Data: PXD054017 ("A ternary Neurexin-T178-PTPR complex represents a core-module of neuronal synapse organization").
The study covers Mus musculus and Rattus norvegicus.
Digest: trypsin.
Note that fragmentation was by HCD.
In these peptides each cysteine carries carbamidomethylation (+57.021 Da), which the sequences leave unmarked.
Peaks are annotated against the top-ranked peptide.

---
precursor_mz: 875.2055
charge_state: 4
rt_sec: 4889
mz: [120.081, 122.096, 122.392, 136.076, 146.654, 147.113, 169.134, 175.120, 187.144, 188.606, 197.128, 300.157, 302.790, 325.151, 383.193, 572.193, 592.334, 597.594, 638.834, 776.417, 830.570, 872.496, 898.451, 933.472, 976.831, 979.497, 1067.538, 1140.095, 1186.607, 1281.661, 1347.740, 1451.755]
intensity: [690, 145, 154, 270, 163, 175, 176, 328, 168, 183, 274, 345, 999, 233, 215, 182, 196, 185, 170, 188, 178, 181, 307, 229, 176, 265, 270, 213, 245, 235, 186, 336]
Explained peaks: 147.113: y(1)+ +K, 1067.538: y(10)+, 1281.661: y(12)+ +DV, 1451.755: y(14)+ +GI, 933.472: y(18)++, 1140.095: y(23)++, 300.157: b(3)+ +LDA, 979.497: y(9)-NH3+, 120.081: imm(F)
Proposed sequence: LDALTTGFGFPVGAATLADEVGIDVAQHVAEDLGK
Posterior probability: 60%
Measured neutral mass: 3496.793 Da